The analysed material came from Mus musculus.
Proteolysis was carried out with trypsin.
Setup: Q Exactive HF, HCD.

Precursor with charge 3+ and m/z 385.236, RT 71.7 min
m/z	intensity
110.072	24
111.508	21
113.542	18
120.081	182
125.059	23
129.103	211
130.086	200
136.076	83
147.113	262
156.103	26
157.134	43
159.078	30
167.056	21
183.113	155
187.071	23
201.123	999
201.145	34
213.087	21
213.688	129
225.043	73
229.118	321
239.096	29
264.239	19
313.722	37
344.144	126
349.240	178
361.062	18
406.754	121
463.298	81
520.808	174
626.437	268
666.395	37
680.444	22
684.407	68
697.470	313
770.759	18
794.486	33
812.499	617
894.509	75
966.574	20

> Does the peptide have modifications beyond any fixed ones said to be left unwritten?
Modifications to report: none.

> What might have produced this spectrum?
1. LDIDAPRLLK 99%

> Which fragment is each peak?
a2+ = 201.123, y7+ = 812.499, b2+ = 229.118, y6+ = 697.470, y5+ = 626.437, y1+ = 147.113, y1-H2O+ = 129.103, y1-NH3+ = 130.086, y6++ = 349.240, y9++ = 520.808, internal-DID = 344.144, y7++ = 406.754, y8++ = 463.298, b8+ = 894.509, y5++ = 313.722, y7-H2O+ = 794.486, internal-DA-CO = 159.078, internal-DA = 187.071, y6-NH3+ = 680.444

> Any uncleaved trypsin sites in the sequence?
After R7; 1 in total.

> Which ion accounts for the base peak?
That peak, m/z 201.123, is a2+: the first 2 residues (LD), charge 1+, minus CO.

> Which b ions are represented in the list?
b2 and b8.